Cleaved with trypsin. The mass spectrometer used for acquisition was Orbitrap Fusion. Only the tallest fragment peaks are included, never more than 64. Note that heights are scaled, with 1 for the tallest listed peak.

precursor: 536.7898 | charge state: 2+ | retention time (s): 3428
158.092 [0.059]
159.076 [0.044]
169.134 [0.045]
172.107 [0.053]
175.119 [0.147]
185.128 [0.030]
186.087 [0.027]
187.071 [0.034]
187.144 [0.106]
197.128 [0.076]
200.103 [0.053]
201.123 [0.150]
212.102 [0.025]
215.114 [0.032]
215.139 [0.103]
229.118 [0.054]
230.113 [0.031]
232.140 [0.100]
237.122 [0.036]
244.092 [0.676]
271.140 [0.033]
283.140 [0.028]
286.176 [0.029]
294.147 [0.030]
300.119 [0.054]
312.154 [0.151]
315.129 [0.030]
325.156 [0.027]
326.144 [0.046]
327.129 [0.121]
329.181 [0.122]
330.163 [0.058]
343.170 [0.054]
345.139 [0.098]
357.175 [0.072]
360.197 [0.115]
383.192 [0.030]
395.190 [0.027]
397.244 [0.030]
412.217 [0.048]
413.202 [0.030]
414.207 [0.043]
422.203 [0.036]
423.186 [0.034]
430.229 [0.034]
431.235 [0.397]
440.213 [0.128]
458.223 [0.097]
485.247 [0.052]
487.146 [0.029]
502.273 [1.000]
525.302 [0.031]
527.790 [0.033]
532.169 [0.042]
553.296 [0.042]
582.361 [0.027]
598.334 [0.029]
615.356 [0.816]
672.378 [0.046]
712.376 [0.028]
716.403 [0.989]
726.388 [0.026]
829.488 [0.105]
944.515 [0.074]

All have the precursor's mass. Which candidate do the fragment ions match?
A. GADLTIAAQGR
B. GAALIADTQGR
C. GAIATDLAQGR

A; GADLTIAAQGR.

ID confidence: 0.99
Matched peaks:
y1 +R 175.119
y2 +G 232.140
y3 +Q 360.197
y4 +A 431.235
y5 +A 502.273
y6 +I 615.356
y7 +T 716.403
y8 +L 829.488
y9 +D 944.515
b3 +GAD 244.092
b4 +L 357.175
b5 +T 458.223
y1-NH3 158.092
y2-NH3 215.114
y3-NH3 343.170
y4-NH3 414.207
y5-NH3 485.247
y6-NH3 598.334
b5-H2O 440.213
b6-H2O 553.296
a4 329.181
a5 430.229
prec-H2O(2+) 527.790
internal AD-CO 159.076
internal AQ-CO 172.107
internal IA 185.128
internal QG 186.087
internal AD 187.071
internal LT-CO 187.144
internal LT-H2O 197.128
internal AQ 200.103
internal DL-CO 201.123
internal LT 215.139
internal DL 229.118
internal AAQ 271.140
internal TIA 286.176
internal DLT-H2O 312.154
internal DLT 330.163